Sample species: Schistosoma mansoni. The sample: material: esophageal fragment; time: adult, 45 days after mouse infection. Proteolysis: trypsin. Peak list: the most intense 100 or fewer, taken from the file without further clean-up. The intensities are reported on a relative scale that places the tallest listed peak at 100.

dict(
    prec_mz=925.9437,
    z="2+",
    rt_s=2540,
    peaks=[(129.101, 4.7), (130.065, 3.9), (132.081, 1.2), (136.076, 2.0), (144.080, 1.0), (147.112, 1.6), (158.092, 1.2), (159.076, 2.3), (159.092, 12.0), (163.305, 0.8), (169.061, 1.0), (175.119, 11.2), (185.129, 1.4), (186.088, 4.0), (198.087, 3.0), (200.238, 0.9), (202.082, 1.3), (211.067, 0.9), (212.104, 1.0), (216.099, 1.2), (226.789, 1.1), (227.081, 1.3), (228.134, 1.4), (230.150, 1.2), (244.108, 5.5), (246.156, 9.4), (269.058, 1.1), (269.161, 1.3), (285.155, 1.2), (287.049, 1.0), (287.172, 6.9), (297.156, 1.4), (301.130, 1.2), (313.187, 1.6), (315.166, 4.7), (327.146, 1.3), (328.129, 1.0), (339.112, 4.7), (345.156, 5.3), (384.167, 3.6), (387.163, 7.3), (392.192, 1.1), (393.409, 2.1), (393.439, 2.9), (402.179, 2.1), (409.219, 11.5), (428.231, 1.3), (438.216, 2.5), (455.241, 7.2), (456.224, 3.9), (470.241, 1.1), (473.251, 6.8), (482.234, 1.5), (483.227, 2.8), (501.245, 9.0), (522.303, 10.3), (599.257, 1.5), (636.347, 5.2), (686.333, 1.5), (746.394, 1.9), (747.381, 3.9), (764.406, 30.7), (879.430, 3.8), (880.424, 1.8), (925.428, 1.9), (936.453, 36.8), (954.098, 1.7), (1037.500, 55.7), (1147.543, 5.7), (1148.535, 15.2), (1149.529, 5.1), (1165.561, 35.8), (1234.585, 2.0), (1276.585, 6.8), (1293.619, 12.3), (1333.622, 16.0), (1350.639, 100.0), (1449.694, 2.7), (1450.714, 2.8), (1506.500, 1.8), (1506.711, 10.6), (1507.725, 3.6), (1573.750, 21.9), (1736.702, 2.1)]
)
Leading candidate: WGTGVGQQTGDQNLYAR, 99%
Calculated mass: 1849.8707 Da; Mass error: +1.1 ppm; Bond coverage: 15 of 16; Protein's organism: Schistosoma mansoni; Observed mass: 1849.873 Da
Ions assigned: Y immonium (136.076), y(1)-NH3 (158.092), GT internal (159.076), W immonium (159.092), y(1) (175.119), GQ internal (186.088), GTG-H2O internal (198.087), GTG internal (216.099), NL internal (228.134), b(2) (244.108), y(2) (246.156), VGQ internal (285.155), GTGV internal (315.166), b(3)-H2O (327.146), b(3) (345.156), b(4)-H2O (384.167), y(3)-NH3 (392.192), b(4) (402.179), y(3) (409.219), a(5) (473.251), b(5) (501.245), y(4) (522.303), y(5) (636.347), y(6)-NH3 (747.381), y(6) (764.406), y(7) (879.430), y(8) (936.453), y(9) (1037.500), y(10)-H2O (1147.543), y(10)-NH3 (1148.535), y(10)-NH3 isotope (1149.529), y(10) (1165.561), y(11)-NH3 (1276.585), y(11) (1293.619), y(12)-NH3 (1333.622), y(12) (1350.639)